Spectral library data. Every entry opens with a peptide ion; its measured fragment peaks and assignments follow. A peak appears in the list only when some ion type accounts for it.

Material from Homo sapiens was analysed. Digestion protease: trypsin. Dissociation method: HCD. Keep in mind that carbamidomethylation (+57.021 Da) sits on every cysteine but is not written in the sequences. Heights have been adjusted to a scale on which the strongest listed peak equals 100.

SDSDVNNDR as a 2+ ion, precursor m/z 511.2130
(112.087,3) (imm. R-NH3)
(175.071,57) (a(2))
(175.119,42) (y(1))
(185.056,7) (b(2)-H2O)
(202.082,3) (internal-ND-CO)
(203.066,89) (b(2))
(229.093,3) (internal-NN)
(230.077,3) (internal-ND)
(272.088,11) (b(3)-H2O)
(273.119,3) (y(2)-NH3)
(284.124,3) (internal-SDV-H2O)
(290.098,9) (b(3))
(290.146,7) (y(2))
(300.082,8) (internal-DSD-H2O)
(302.135,3) (internal-SDV)
(318.092,7) (internal-DSD)
(387.115,16) (b(4)-H2O)
(387.161,6) (y(3)-NH3)
(404.188,23) (y(3))
(405.124,15) (b(4))
(458.690,3) (y(8)-H2O++)
(501.204,17) (y(4)-NH3)
(518.231,100) (y(4))
(600.273,7) (y(5)-NH3)
(617.300,87) (y(5))
(715.300,5) (y(6)-NH3)
(732.326,50) (y(6))
(801.351,5) (y(7)-H2O)
(802.327,7) (y(7)-NH3)
(819.359,98) (y(7))
(916.374,5) (y(8)-H2O)
(934.384,9) (y(8))
Posterior probability: 99%